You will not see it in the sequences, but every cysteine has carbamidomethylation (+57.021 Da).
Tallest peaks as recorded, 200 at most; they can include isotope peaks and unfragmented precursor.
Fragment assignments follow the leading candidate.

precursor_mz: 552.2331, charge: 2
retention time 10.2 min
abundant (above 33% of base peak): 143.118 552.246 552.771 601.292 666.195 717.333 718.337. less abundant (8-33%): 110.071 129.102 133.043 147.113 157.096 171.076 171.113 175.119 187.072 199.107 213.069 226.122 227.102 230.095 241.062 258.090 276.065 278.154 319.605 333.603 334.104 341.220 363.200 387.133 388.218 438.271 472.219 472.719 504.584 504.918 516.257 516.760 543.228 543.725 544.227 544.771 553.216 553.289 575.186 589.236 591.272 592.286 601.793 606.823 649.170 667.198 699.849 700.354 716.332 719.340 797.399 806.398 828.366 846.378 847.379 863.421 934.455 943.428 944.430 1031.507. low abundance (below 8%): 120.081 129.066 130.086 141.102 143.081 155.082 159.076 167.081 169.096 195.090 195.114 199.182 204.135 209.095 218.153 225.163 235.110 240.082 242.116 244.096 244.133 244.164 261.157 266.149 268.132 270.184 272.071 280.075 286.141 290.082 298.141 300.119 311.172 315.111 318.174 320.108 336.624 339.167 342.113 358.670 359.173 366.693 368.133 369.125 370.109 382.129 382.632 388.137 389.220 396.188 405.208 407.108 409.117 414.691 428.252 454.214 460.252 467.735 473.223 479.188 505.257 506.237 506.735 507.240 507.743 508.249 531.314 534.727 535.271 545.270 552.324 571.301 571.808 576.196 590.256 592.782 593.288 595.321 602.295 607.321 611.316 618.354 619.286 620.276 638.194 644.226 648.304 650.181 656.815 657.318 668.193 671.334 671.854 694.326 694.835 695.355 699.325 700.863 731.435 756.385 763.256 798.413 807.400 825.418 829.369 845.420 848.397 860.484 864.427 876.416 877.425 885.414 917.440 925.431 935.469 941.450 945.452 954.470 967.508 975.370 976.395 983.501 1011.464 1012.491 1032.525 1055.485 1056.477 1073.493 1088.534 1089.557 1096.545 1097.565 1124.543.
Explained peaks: none made
Candidate peptides: not identified

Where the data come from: In terms of species, the sample is from Bos taurus. Experimental condition: strain: Holstein; material: rumen epithelium. The proteins had been digested by trypsin. Run on Q Exactive HF, fragmented with HCD.